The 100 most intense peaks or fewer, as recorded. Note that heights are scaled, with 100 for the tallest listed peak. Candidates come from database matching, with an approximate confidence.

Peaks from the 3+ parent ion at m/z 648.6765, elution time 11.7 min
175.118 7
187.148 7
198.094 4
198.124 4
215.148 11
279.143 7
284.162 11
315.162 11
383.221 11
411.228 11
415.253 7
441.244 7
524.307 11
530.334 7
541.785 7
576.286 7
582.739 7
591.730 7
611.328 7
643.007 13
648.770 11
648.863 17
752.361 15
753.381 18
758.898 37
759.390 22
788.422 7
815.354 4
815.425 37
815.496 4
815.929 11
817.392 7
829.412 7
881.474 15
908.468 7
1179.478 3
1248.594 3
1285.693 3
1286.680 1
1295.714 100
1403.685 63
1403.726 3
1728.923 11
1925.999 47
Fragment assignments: 175.118 y1, 1403.685 y12, 758.898 y13^2, 815.425 y14^2, 1728.923 y15, 908.468 y16^2, 315.162 b3, 1285.693 b12, 541.785 y9-H2O^2, 411.228 b4-NH3, 524.307 b5-NH3, 611.328 b6-NH3, 643.007 parent-NH3^3, 815.929 y14^2 13C
Possible sequences:
* QSVILSSEANKQEQINR, 90%
PTMs: none
Molecular formula: C80H138N26O30
Backbone bonds with an ion: 7 of 16
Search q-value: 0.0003
Order not shown by the fragments: S6-Q12, E13-N16

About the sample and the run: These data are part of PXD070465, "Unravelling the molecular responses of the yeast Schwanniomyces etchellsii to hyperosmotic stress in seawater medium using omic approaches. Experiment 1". The sample: organism: Schwanniomyces etchellsii; strain: CECT 11406; material: yeast cells. Proteins were subjected to digestion with trypsin. Which instrument? TripleTOF 6600+.